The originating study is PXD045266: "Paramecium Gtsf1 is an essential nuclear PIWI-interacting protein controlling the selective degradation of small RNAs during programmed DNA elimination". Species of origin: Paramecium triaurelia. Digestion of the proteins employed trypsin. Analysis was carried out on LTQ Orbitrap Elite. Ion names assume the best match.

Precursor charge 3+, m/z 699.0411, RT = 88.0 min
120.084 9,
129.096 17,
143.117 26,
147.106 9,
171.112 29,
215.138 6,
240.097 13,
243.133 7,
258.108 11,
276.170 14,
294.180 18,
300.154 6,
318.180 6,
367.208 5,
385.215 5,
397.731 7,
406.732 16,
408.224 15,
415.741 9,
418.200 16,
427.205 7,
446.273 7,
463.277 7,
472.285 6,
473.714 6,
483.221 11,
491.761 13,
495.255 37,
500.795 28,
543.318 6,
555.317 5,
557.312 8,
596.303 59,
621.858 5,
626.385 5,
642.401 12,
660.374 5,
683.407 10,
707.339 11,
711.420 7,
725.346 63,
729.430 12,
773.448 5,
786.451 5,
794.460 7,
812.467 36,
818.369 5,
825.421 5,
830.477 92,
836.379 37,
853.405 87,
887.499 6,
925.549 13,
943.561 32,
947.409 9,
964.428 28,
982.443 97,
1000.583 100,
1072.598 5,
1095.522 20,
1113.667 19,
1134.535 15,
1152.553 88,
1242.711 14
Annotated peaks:
y2 294.18
y3 408.22
y4 495.26
y5 596.30
y6 725.35
y7 853.41
y7 2+ 427.21
y8 982.44
y9 1095.52
y10 1152.55
y15 2+ 825.42
b2 171.11
b3 318.18
b4 446.27
b6 642.40
b7 729.43
b8 830.48
b8 2+ 415.74
b9 943.56
b9 2+ 472.29
b10 1000.58
b10 2+ 500.80
b11 1113.67
b12 1242.71
b12 2+ 621.86
y2-H2O 276.17
y6-H2O 707.34
y7-NH3 836.38
y7-H2O 2+ 418.20
y8-H2O 964.43
y10-H2O 1134.54
b7-H2O 711.42
b8-H2O 812.47
b8-H2O 2+ 406.73
b9-H2O 925.55
b9-H2O 2+ 463.28
a2 143.12
TI internal 215.14
EQ-H2O internal 240.10
LE internal 243.13
EQ internal 258.11
GLE internal 300.15
PVSTIG internal 555.32
Interpretation: VAFKPVSTIGLEQETSNFK
P(correct): 99%
Mods: none; Chemical formula: C95H151N23O30; Calculated mass: 2094.0997 Da; Mass error: +0.8 ppm; Matched intensity: 88%; Backbone bonds with an ion: 15 of 18; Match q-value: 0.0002; Precursor neutral mass: 2094.101 Da